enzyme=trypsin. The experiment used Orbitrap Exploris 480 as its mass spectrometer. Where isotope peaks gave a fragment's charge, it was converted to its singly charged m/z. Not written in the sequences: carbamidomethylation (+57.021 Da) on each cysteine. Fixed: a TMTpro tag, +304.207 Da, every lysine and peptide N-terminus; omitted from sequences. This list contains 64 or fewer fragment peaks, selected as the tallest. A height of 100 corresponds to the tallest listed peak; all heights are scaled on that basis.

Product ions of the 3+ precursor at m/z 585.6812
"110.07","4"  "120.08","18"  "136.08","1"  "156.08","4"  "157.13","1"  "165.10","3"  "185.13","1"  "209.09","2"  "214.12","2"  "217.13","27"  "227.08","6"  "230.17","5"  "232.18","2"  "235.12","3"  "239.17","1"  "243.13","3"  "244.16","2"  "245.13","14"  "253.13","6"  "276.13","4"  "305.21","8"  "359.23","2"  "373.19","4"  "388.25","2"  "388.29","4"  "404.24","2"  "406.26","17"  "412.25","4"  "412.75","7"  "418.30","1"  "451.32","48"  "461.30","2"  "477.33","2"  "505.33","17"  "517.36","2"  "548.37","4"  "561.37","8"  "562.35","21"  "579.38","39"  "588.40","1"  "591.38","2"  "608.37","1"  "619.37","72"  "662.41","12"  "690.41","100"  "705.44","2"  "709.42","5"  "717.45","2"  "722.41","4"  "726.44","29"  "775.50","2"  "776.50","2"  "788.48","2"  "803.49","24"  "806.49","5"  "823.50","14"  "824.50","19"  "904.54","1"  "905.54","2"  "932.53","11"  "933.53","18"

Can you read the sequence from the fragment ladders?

The precursor, m/z 585.6812 with charge state 3+, has neutral mass 1754.022 Da.

y ladder as read from the C-terminus, with water plus a proton (19.018) as the base:
y1 451.32: +432.30 = K(+304.21)
y2 579.38: +128.06 = Q
y3 726.44: +147.06 = F
y4 823.50: +97.06 = P
Mass difference, last y ion to MH+: 931.53 = a gap, not read here

Reading from the N-terminal end, the b series starts at a proton (1.007):
b1 406.26: +405.25 = T with the terminal +304.21
b2 505.33: +99.07 = V
b3 619.37: +114.04 = N
b4 690.41: +71.04 = A
b5 803.49: +113.08 = L/I
b6 932.53: +129.04 = E

With a calculated mass of 1754.022 Da, TVNALEPFQK is the matched peptide. The steps do not tell L from I, so the letters chosen there are not shown by the ladders.

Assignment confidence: almost certain
Ions assigned:
- 451.32: y1
- 579.38: y2
- 726.44: y3
- 823.50: y4
- 412.25: y4(2+)
- 406.26: b1
- 505.33: b2
- 619.37: b3
- 690.41: b4
- 803.49: b5
- 932.53: b6
- 561.37: y2-H2O
- 562.35: y2-NH3
- 709.42: y3-NH3
- 477.33: a2
- 591.38: a3
- 662.41: a4
- 775.50: a5
- 904.54: a6
- 157.13: AL-CO internal
- 185.13: AL internal
- 214.12: VN internal
- 217.13: PF-CO internal
- 243.13: LE internal
- 245.13: PF internal
- 276.13: FQ internal
- 373.19: PFQ internal
- 120.08: imm(F)
- 305.21: whole tag